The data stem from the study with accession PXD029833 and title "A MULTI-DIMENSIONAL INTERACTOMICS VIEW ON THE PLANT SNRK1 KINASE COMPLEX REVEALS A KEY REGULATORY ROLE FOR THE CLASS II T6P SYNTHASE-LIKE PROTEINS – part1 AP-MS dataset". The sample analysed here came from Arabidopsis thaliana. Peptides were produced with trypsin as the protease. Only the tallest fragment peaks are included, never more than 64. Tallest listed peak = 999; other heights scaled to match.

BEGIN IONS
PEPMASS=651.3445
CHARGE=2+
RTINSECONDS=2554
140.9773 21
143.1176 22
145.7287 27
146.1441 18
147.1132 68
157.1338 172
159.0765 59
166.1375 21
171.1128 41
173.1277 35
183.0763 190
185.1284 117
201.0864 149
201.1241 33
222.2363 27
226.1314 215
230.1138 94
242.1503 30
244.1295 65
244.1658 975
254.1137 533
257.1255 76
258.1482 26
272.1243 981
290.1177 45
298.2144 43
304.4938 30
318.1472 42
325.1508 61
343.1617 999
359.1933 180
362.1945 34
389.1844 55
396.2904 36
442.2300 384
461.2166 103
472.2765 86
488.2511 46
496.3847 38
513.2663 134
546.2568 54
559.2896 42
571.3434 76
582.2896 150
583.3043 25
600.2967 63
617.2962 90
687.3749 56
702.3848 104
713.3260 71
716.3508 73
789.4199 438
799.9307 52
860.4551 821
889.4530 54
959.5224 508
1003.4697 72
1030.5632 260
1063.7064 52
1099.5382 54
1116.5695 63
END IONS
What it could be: {"(ac)-ASAAVASMVLDPK": 0.99}
Mods: acetylation on the N-terminus
Precursor error: +3.7 ppm
Matched intensity: 81%
Bond coverage: 11 of 12
Observed mass: 1300.674 Da
Explained peaks: 343.1617 b4, 272.1243 b3, 244.1658 y2, 860.4551 y8, 254.1137 b3-H2O, 959.5224 y9, 789.4199 y7, 442.2300 b5, 1030.5632 y10, 183.0763 b2-H2O, 359.1933 y3, 582.2896 b7-H2O, 201.0864 b2, 513.2663 b6, 702.3848 y6, 230.1138 internal SAA, 472.2765 y4, 571.3434 y5, 713.3260 b8-H2O, 147.1132 y1, 244.1295 a3, 600.2967 b7, 325.1508 b4-H2O, 159.0765 internal SA, 389.1844 internal VASM, 290.1177 internal ASM, 318.1472 internal SMV, 171.1128 internal AV, 242.1503 internal AAV, 143.1176 internal AV-CO